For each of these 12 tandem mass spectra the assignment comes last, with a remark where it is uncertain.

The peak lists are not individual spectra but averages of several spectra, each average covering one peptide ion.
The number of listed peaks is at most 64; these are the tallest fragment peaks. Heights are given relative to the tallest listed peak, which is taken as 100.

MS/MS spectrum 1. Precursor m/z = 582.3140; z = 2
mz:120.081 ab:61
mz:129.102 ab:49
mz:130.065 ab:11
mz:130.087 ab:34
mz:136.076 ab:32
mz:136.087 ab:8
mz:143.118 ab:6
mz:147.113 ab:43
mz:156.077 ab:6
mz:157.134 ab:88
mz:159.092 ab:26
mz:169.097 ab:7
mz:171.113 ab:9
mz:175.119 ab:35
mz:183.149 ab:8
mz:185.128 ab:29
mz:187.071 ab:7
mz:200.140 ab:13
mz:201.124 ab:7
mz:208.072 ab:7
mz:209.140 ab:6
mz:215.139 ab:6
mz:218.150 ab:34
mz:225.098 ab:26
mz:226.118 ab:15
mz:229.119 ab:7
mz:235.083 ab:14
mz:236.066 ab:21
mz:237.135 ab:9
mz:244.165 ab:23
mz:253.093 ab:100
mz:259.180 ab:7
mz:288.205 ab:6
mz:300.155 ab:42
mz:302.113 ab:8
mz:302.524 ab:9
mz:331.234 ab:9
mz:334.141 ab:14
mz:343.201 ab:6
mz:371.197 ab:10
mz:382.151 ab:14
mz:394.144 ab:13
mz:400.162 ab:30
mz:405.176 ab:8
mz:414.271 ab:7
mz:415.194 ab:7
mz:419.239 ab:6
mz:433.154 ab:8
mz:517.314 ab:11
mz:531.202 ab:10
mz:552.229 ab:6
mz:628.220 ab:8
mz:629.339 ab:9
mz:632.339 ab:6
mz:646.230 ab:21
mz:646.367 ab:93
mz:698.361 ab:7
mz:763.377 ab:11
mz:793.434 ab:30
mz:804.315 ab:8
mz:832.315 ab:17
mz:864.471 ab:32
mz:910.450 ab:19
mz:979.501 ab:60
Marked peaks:
  175.119 y_1 +R
  646.367 y_5
  793.434 y_6 +F
  864.471 y_7 +A
  979.501 y_8 +D
  185.128 b_2 +AI
  300.155 b_3 +D
  371.197 b_4 +A
  629.339 y_5-NH3
  157.134 a_2
  343.201 a_4
  334.141 internal-DAF
  120.081 imm F
Call: AIDAFPQFVR
P(correct): 0.99
Runners-up: none

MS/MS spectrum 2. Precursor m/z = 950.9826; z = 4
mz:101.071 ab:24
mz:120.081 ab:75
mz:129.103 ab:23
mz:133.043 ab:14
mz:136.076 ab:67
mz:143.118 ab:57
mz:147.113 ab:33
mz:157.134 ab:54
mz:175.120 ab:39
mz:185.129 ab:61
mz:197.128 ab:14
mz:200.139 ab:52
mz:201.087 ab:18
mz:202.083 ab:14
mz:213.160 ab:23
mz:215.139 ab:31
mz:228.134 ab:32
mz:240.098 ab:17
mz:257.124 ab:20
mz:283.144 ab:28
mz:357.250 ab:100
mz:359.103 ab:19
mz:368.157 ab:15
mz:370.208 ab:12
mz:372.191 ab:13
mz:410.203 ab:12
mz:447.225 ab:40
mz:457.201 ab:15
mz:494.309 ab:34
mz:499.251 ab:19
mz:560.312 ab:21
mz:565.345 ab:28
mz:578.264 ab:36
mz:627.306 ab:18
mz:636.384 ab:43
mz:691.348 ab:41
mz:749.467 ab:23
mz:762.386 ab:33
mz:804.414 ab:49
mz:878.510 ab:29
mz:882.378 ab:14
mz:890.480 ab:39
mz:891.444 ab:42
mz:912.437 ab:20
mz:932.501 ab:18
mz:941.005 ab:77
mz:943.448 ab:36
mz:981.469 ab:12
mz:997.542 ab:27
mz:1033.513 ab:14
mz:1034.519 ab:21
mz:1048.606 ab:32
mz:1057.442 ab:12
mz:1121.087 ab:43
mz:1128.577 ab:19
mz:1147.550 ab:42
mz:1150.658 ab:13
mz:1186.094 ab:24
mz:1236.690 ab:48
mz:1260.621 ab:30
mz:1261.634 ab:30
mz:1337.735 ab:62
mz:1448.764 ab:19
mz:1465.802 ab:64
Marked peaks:
  147.113 y_1 +K
  357.250 y_3 +PL
  494.309 y_4 +H
  565.345 y_5 +A
  636.384 y_6 +A
  749.467 y_7 +L
  878.510 y_8 +E
  1048.606 y_10 +VA
  1236.690 y_12 +ST
  1337.735 y_13 +T
  1465.802 y_14 +Q
  890.480 y_17++ +SNI
  941.005 y_18++ +T
  997.542 y_19++ +L
  1121.087 y_21++ +SC[Carbamidomethyl]
  185.129 b_2 +AL
  578.264 b_5 +MDF
  691.348 b_6 +L
  762.386 b_7 +A
  129.103 y_1-H2O
  1448.764 y_14-NH3
  157.134 a_2
  197.128 internal-LT-H2O
  200.139 internal-NI-CO
  201.087 internal-AE
  202.083 internal-SN
  215.139 internal-LT
  228.134 internal-NI
  447.225 internal-DFLA
  101.071 imm Q
  120.081 imm F
  133.043 imm C(cam)
Call: ALMDFLAEQ[Deamidated]QIGIESC[Carbamidomethyl]LTSNIQTSTVAELAAHPLK
P(correct): 0.35
Runners-up: ALMDFLAEQQIGIESC[Carbamidomethyl]LTSN[Deamidated]IQTSTVAELAAHPLK (0.30); ALMDFLAEQQ[Deamidated]IGIESC[Carbamidomethyl]LTSNIQTSTVAELAAHPLK (0.30)
The fragments leave the site open.

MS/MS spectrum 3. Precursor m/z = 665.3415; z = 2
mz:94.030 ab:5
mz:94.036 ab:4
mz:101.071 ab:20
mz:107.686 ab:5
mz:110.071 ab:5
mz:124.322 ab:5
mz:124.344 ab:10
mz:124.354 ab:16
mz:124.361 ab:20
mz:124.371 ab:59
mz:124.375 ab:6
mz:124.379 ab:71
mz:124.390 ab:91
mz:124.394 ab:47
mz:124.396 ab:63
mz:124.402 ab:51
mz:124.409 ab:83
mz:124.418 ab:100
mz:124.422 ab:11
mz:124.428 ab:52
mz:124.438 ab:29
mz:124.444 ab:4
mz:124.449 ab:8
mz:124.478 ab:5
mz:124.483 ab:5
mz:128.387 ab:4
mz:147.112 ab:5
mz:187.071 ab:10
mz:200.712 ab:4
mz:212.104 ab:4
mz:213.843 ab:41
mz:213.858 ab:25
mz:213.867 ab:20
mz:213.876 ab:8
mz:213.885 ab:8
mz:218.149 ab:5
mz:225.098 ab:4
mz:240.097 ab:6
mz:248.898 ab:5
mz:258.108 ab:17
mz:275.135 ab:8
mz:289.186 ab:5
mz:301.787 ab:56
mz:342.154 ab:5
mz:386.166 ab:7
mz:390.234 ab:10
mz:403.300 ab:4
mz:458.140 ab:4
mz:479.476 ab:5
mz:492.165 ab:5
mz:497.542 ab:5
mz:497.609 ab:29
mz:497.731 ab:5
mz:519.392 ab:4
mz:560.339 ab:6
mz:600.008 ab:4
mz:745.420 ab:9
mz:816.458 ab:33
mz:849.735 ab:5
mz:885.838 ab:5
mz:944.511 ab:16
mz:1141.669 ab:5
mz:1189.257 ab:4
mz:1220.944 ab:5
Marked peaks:
  147.112 y_1 +K
  218.149 y_2 +A
  289.186 y_3 +A
  390.234 y_4 +T
  560.339 y_6 +AV
  745.420 y_8 +NA
  816.458 y_9 +A
  944.511 y_10 +Q
  187.071 b_2 +AD
  258.108 b_3 +A
  386.166 b_4 +Q
  240.097 b_3-H2O
  101.071 imm Q
Call: ADAQQANAAVTAAK
P(correct): 0.90
Runners-up: none

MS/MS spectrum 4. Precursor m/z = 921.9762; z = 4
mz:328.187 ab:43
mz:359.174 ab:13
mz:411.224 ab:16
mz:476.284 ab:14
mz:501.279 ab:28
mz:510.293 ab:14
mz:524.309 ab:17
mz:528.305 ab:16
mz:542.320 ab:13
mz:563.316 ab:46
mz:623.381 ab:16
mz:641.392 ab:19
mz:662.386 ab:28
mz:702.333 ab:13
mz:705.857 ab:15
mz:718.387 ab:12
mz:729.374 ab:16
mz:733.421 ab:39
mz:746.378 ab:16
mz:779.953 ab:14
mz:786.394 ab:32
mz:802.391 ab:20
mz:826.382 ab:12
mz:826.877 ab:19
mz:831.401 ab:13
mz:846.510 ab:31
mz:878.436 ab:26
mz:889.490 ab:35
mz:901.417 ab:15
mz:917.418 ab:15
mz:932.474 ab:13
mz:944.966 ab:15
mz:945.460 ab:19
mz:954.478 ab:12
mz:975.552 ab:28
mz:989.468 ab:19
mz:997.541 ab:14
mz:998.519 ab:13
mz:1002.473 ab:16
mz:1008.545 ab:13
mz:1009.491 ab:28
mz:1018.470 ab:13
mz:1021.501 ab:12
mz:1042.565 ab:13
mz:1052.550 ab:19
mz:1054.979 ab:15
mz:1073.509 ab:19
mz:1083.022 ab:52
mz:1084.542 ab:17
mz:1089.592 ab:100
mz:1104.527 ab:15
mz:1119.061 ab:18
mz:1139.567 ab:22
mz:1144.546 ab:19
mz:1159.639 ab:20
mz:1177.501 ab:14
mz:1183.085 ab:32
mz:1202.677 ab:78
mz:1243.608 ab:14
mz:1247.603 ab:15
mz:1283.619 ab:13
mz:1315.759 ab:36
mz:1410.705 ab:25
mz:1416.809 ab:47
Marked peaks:
  1410.705 y_14
  705.857 y_14++
  1119.061 y_22++
  746.378 y_22+++
  542.320 y_5-NH3
  954.478 y_9-NH3
Call: AFITPLSLQAVSGYPVSDSLLDPAAEAAM[Oxidation]GHIELGK
P(correct): 0.60
Runners-up: none

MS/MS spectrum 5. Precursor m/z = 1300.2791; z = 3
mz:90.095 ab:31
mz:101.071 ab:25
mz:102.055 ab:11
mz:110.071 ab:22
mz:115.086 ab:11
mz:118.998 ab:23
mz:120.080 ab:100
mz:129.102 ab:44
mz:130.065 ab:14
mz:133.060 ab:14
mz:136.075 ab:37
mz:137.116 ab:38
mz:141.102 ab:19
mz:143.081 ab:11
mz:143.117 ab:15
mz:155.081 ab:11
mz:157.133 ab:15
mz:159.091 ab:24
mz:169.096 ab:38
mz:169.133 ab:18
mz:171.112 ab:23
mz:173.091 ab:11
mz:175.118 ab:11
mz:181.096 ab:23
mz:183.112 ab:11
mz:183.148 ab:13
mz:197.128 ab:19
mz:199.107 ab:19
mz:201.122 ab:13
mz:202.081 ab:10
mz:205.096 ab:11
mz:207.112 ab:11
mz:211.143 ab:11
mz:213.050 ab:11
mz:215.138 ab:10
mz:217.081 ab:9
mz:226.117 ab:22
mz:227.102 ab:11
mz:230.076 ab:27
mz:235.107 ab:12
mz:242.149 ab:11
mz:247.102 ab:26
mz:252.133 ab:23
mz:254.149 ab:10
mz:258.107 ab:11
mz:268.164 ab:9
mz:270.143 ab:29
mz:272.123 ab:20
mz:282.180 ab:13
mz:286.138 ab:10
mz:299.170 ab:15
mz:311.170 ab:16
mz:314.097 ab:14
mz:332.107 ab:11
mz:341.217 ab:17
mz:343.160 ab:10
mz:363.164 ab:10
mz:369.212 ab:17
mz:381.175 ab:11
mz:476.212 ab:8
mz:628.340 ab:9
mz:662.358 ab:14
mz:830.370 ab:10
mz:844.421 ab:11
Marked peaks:
  133.060 y_1 +N
  247.102 y_2 +N
  143.081 b_2 +AA
  258.107 b_3 +D
  628.340 b_6 +NKK
  830.370 b_15++
  230.076 y_2-NH3
  343.160 y_3-NH3
  115.086 a_2
  252.133 internal-PTA-H2O
  270.143 internal-PTA
  272.123 internal-AEA
  286.138 internal-AVD
  299.170 internal-ALN
  311.170 internal-PVN
  314.097 internal-DES-H2O
  332.107 internal-DES
  363.164 internal-SFQ
  369.212 internal-PTAV
  101.071 imm Q
  102.055 imm E
  120.080 imm F
  159.091 imm W
Call: AADNKKPVNSWTCEDFLAVDESFQPTAVGFAEALNN
P(correct): 0.60
Runners-up: none

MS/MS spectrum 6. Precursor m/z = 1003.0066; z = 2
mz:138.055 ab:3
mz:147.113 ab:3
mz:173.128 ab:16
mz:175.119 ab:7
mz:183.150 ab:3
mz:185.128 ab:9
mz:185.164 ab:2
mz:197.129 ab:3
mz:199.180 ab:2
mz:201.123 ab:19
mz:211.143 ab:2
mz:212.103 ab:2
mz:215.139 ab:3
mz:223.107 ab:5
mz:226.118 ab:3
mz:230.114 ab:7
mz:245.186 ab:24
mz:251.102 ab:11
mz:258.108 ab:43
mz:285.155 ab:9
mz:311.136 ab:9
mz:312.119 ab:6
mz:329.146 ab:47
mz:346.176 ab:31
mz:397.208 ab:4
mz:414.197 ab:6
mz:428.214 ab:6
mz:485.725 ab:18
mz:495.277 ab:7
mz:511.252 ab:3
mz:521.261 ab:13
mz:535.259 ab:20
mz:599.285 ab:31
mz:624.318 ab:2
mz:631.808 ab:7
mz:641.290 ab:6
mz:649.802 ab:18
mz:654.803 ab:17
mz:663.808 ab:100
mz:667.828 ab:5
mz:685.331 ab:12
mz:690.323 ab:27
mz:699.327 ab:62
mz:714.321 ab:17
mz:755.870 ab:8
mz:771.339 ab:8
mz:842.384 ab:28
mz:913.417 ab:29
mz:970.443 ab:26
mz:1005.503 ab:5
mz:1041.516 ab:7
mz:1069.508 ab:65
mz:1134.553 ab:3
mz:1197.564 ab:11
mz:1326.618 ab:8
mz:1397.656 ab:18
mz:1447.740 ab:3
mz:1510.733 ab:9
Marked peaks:
  245.186 y_2 +LL
  495.277 y_4 +YS
  714.321 b_7
  771.339 b_8 +G
  842.384 b_9 +A
  913.417 b_10 +A
  970.443 b_11 +G
  485.725 b_11++
  1069.508 b_12 +V
  535.259 b_12++
  1197.564 b_13 +Q
  599.285 b_13++
  1326.618 b_14 +E
  663.808 b_14++
  1397.656 b_15 +A
  699.327 b_15++
  1510.733 b_16 +I
  755.870 b_16++
  1005.503 b_12-CH4SO
  654.803 b_14-H2O++
  690.323 b_15-H2O++
  1041.516 a_12
  173.128 internal-SL-CO
  185.128 internal-AI
  201.123 internal-SL
  223.107 internal-YS-CO
  230.114 internal-QE-CO
  251.102 internal-YS
  258.108 internal-QE
  285.155 internal-GVQ
  311.136 internal-QEA-H2O
  329.146 internal-QEA
  414.197 internal-GVQE
  428.214 internal-VQEA
Call: AM[Oxidation]TGHSLGAAGVQEAIYSLL
P(correct): 0.99
Runners-up: none

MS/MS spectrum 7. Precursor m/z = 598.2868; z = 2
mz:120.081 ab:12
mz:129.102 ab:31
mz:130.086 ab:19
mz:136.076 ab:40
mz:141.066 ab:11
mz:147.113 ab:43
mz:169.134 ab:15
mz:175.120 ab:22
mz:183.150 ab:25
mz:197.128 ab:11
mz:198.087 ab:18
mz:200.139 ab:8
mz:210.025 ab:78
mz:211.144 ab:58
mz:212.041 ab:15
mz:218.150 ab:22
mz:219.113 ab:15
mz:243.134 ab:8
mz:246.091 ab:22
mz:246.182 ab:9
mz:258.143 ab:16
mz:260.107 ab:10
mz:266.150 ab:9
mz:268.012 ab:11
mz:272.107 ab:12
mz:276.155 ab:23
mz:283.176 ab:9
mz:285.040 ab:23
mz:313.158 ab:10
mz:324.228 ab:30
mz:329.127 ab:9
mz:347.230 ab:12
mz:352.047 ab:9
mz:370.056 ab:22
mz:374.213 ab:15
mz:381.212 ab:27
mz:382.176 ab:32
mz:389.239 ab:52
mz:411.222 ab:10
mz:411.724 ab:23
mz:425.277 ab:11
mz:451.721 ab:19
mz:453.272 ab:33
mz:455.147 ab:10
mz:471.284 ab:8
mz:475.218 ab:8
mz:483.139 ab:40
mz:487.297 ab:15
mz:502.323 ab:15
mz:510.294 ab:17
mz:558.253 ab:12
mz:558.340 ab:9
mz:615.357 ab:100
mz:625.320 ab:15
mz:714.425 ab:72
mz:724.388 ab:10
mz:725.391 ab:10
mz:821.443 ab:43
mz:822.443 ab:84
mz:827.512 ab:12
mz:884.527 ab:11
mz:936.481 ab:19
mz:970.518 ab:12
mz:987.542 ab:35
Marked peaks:
  147.113 y_1 +K
  246.182 y_2 +V
  347.230 y_3 +T
  510.294 y_4 +Y
  625.320 y_5 +D
  724.388 y_6 +V
  821.443 y_7 +P
  411.222 y_7++
  260.107 b_3 +AGM
  129.102 y_1-H2O
  130.086 y_1-NH3
  136.076 imm Y
Call: AGMN[Deamidated]PVDYTVK
P(correct): 0.99
Runners-up: none

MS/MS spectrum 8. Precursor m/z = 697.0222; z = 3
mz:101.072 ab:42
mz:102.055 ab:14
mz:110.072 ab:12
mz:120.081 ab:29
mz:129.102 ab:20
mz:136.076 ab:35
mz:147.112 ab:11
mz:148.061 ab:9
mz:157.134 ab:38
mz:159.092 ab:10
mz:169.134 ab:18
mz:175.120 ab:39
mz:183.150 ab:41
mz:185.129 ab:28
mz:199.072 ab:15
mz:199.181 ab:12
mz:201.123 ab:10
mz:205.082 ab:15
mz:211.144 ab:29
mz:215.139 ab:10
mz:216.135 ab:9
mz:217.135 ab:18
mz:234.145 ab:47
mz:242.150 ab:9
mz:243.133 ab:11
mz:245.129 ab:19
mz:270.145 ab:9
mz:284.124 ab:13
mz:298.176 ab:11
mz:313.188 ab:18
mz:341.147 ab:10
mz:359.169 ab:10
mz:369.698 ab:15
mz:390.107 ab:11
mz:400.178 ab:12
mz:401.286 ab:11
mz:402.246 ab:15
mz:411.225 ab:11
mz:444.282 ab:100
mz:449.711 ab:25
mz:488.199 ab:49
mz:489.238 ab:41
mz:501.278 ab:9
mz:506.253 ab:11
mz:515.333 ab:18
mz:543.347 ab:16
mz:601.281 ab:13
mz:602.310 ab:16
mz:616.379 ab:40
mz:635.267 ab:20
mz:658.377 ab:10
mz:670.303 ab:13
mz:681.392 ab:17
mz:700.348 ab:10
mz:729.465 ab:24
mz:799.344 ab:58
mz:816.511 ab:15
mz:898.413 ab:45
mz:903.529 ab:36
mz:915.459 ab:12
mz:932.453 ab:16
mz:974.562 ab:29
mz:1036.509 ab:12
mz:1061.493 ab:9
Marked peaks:
  147.112 y_1 +K
  234.145 y_2 +S
  444.282 y_4 +PI
  543.347 y_5 +V
  658.377 y_6 +D
  185.129 b_2 +AL
  313.188 b_3 +Q
  129.102 y_1-H2O
  216.135 y_2-H2O
  157.134 a_2
  298.176 internal-PIS
  489.238 internal-PIYD
  602.310 internal-PIYDL
  101.072 imm Q
  102.055 imm E
  136.076 imm Y
Call: ALQPIYDLLEN[Deamidated]C[Carbamidomethyl]DVPISK
P(correct): 0.75
Runners-up: ALQ[Deamidated]PIYDLLENC[Carbamidomethyl]DVPISK (0.15)
The fragments leave the site open.

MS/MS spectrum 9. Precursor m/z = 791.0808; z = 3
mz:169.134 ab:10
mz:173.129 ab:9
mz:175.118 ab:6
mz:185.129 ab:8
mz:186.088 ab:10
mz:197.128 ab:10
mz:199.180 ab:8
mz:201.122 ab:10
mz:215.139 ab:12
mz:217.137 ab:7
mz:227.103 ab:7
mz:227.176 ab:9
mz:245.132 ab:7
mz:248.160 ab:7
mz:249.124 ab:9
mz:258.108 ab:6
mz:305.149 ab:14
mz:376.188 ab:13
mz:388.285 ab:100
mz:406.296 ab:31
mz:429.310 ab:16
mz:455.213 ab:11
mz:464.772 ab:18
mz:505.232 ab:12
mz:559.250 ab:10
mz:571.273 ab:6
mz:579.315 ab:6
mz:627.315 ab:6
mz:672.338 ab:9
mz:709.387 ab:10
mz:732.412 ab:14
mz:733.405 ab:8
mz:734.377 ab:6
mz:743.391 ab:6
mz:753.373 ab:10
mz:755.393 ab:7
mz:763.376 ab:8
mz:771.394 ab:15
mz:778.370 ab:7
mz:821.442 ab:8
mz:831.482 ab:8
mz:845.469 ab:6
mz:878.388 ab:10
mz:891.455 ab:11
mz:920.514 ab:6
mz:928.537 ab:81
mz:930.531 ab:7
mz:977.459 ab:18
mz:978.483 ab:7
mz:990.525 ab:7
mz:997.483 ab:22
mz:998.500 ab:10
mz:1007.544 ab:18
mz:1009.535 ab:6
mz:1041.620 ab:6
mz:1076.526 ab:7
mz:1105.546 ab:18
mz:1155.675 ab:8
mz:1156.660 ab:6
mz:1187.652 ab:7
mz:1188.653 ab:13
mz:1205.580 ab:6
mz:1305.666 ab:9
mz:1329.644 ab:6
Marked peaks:
  248.160 y_2 +TK
  732.412 y_6
  831.482 y_7 +V
  928.537 y_8 +P
  464.772 y_8++
  1041.620 y_9 +L
  258.108 b_3 +AN[Deamidated]A
  571.273 b_6 +ALE
  771.394 b_8 +SL
  997.483 b_10 +PE
  743.391 y_13-H2O++
  753.373 b_8-H2O
  455.213 internal-PVEE
  733.405 y_6 M+1
  998.500 b_10 M+1
Call: AN[Deamidated]AALESLPEFAN[Deamidated]LPVEELITK
P(correct): 0.90
Runners-up: none

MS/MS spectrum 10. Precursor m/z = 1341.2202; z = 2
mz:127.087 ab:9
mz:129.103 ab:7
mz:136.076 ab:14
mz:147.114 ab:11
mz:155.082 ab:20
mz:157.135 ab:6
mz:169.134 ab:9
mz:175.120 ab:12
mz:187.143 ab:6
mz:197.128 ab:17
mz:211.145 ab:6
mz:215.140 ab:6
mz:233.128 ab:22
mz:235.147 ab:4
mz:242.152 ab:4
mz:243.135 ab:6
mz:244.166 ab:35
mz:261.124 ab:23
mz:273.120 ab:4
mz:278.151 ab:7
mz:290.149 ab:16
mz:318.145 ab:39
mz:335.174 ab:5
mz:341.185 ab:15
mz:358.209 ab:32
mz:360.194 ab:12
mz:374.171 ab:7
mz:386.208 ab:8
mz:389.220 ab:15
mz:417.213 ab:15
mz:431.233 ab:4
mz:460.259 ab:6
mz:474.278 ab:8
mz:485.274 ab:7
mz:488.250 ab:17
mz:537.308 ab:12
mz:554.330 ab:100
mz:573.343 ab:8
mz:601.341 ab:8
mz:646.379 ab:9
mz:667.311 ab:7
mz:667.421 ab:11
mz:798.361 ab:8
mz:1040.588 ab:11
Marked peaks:
  147.114 y_1 +K
  244.166 y_2 +P
  358.209 y_3 +N
  554.330 y_5 +PV
  667.421 y_6 +I
  1040.588 y_10
  242.152 b_3 +AIG
  601.341 b_6 +PYV
  129.103 y_1-H2O
  341.185 y_3-NH3
  537.308 y_5-NH3
  157.135 a_2
  573.343 a_6
  127.087 internal-GP-CO
  155.082 internal-GP
  169.134 internal-PV-CO
  187.143 internal-IT-CO
  197.128 internal-PV
  211.145 internal-IP
  215.140 internal-IT
  233.128 internal-PY-CO
  261.124 internal-PY
  273.120 internal-SGQ
  318.145 internal-GPY
  360.194 internal-PYV
  374.171 internal-TSGQ
  386.208 internal-SGQI
  417.213 internal-GPYV
  431.233 internal-IGPY
  488.250 internal-PYVQ
  136.076 imm Y
Call: AIGPYVQGVDLGNMIITSGQIPVNPK
P(correct): 0.90
Runners-up: none

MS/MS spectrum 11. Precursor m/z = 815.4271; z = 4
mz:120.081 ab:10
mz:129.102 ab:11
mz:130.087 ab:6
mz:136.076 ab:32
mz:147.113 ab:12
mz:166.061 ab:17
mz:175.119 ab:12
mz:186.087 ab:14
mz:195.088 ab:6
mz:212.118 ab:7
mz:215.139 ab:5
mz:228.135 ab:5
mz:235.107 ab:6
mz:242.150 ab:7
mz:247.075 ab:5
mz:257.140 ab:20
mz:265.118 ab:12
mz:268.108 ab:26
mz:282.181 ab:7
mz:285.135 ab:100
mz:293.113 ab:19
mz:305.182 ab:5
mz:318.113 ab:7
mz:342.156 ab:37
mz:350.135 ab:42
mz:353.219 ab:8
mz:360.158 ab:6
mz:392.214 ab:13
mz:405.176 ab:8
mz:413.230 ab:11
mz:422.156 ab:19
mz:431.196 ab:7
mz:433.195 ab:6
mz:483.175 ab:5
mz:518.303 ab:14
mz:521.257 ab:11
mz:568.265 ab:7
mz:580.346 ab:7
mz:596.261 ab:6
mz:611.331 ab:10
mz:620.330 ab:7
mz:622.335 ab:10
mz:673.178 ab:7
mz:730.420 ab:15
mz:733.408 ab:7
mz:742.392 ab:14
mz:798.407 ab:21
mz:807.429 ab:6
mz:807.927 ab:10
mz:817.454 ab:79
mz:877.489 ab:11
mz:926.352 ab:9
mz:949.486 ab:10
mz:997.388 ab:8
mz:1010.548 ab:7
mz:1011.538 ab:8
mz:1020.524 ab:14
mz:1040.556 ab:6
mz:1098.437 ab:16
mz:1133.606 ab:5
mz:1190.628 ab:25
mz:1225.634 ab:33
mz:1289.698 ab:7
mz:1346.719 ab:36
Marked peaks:
  147.113 y_1 +K
  305.182 y_3 +SA
  392.214 y_4 +S
  521.257 y_5 +E
  620.330 y_6 +V
  733.408 y_7 +I
  949.486 y_9 +TD
  1020.524 y_10 +A
  1133.606 y_11 +L
  1190.628 y_12 +G
  1289.698 y_13 +V
  1346.719 y_14 +G
  742.392 y_15++ +H
  242.150 b_3 +ALG
  129.102 y_1-H2O
  130.087 y_1-NH3
  342.156 internal-FHG
  120.081 imm F
  136.076 imm Y
Call: ALGQVDIVANYN[Deamidated]GRRFHGVGLATDIVESSAK
P(correct): 0.70
Runners-up: ALGQVDIVAN[Deamidated]YNGRRFHGVGLATDIVESSAK (0.20)
The fragments leave the site open.

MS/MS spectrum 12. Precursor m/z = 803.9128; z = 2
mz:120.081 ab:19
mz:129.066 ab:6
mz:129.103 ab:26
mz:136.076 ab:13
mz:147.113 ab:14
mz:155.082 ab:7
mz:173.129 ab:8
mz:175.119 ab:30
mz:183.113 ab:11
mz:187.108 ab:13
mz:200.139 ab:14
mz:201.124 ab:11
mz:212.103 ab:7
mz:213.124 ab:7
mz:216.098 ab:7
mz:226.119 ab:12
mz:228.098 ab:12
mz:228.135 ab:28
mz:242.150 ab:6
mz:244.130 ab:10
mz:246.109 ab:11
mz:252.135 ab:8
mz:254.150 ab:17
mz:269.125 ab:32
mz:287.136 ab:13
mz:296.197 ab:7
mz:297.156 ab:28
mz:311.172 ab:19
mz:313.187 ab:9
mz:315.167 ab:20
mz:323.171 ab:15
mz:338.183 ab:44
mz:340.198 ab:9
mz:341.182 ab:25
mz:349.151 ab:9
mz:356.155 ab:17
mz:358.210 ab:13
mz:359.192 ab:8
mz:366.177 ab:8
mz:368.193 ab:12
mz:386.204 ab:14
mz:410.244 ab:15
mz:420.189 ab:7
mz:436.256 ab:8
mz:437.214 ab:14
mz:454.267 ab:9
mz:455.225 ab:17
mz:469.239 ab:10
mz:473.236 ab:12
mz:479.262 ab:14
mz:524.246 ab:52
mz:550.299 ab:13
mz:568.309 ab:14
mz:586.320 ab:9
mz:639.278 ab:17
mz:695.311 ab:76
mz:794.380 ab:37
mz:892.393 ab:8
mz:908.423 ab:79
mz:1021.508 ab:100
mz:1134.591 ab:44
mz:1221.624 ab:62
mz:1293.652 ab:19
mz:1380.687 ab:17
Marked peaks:
  175.119 y_1 +R
  338.183 y_2 +Y
  524.246 y_4 +GE
  695.311 y_6 +GN
  794.380 y_7 +V
  908.423 y_8 +N
  1021.508 y_9 +I
  1134.591 y_10 +I
  1221.624 y_11 +S
  129.066 b_2 +AG
  228.135 b_3 +V
  315.167 b_4 +S
  386.204 b_5 +A
  473.236 b_6 +S
  586.320 b_7 +I
  297.156 b_4-H2O
  368.193 b_5-H2O
  455.225 b_6-H2O
  568.309 b_7-H2O
  200.139 a_3
  358.210 a_5
  173.129 internal-SI-CO
  183.113 internal-SI-H2O
  187.108 internal-VS
  201.124 internal-SI
  226.119 internal-GVS-H2O
  228.098 internal-SAS-H2O
  244.130 internal-GVS
  246.109 internal-SAS
  359.192 internal-SASI
  136.076 imm Y
Call: AGVSASIINVGNGEYR
P(correct): 0.99
Runners-up: none

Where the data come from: Origin (species): Escherichia coli. Fragmentation: HCD.